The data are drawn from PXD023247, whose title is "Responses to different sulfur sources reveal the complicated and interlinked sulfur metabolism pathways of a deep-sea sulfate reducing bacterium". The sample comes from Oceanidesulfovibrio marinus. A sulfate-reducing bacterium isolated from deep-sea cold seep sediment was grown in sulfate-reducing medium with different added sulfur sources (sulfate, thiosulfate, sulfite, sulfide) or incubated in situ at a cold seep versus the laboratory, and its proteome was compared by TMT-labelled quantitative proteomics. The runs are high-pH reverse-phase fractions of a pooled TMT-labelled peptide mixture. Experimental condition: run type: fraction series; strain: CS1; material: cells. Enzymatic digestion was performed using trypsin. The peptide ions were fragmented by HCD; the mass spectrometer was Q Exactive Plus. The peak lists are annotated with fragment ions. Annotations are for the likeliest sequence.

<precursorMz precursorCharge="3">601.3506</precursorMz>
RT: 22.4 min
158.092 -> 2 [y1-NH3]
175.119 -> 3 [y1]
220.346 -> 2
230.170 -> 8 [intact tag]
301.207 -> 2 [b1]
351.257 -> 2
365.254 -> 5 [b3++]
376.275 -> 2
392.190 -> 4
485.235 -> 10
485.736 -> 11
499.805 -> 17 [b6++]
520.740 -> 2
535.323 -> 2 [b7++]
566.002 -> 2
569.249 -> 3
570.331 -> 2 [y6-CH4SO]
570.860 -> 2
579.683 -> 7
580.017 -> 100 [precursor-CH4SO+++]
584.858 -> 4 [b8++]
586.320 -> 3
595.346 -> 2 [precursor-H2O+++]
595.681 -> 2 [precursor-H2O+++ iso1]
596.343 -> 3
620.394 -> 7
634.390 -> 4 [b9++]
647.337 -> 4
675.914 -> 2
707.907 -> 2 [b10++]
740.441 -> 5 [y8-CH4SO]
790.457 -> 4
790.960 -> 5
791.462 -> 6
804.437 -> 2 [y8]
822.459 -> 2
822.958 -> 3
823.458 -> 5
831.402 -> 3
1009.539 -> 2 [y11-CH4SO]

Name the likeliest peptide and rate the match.
(+229.16)-AAK(+229.16)PGDAVVM(+15.99)VGGR
Certainty: very high
Other contenders: none

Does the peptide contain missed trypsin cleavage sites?
Count: 0.